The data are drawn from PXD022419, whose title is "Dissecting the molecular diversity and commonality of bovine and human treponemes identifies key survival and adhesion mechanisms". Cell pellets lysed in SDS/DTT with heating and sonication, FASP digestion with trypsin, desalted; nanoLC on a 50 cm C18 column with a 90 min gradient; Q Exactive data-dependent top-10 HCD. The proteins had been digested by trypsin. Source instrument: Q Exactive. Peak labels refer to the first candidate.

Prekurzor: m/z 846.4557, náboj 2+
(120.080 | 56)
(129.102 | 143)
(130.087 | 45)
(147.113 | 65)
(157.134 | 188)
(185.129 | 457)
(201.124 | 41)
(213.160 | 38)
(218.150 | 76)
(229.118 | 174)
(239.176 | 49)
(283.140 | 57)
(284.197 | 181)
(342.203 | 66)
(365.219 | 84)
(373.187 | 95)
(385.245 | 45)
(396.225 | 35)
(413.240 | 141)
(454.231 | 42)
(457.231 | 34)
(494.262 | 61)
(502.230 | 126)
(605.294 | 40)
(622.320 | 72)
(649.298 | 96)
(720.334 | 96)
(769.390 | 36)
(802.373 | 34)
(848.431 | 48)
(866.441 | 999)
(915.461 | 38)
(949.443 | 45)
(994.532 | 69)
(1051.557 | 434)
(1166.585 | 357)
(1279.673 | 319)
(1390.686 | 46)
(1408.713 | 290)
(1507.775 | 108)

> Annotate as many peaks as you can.
147.113: y1
218.150: y2
365.219: y3
494.262: y4
622.320: y5
769.390: y6
866.441: y7
994.532: y8
1051.557: y9
1166.585: y10
1279.673: y11
1408.713: y12
1507.775: y13
185.129: b2
284.197: b3
413.240: b4
129.102: y1-18
130.087: y1-17
201.124: y2-17
605.294: y5-17
848.431: y7-18
157.134: a2
385.245: a4
213.160: int LV
229.118: int VE
342.203: int LVE
373.187: int PFQ
457.231: int VELD
502.230: int PFQE
649.298: int PFQEF
720.334: int PFQEFA
120.080: immonium F

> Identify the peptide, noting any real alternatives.
1. ALVELDGKPFQEFAK	near certain

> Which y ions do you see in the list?
y1, y2, y3, y4, y5, y6, y7, y8, y9, y10, y11, y12 and y13.

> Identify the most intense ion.
The ion observed at m/z 866.441 is y7. It represents the last 7 residues (PFQEFAK), charge 1+.